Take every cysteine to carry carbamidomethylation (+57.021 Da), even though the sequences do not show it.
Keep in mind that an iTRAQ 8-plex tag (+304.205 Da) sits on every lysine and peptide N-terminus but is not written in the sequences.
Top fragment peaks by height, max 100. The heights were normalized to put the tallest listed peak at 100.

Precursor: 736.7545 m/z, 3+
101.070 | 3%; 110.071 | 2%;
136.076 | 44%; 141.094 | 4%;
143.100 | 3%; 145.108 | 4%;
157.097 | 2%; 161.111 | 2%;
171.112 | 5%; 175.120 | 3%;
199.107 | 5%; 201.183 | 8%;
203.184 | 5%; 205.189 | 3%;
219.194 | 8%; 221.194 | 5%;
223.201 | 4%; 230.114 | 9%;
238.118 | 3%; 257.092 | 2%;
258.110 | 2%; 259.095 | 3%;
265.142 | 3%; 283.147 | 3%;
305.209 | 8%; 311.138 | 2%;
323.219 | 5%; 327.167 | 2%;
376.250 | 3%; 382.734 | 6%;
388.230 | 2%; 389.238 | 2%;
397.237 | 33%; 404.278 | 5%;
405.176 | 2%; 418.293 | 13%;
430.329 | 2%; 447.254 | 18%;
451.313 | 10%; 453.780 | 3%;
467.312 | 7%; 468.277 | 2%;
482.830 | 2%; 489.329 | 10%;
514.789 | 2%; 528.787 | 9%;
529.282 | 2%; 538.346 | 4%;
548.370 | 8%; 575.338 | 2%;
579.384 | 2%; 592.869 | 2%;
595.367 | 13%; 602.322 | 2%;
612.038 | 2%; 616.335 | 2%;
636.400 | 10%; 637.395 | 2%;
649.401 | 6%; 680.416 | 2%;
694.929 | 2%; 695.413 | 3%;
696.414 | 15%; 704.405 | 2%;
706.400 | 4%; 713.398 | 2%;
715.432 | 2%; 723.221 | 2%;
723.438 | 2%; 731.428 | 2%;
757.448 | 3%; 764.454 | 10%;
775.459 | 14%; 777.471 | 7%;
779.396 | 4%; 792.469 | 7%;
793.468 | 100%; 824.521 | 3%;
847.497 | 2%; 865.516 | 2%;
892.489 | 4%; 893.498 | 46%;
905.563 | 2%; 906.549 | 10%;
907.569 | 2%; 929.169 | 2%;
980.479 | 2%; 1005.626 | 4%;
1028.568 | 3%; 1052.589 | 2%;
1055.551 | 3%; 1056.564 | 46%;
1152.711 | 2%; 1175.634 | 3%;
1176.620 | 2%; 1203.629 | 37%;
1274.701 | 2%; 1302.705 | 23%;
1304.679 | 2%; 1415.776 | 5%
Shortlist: none found
Neutral mass: 2207.242 Da

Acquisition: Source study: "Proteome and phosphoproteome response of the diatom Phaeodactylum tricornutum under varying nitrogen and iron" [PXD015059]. Organism(s): Phaeodactylum tricornutum. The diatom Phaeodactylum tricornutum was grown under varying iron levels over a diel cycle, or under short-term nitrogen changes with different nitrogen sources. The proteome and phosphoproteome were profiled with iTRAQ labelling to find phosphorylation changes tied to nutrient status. Sample conditions: material: cells. Peptides were generated by digestion with trypsin. Analysis was carried out on LTQ Orbitrap Velos.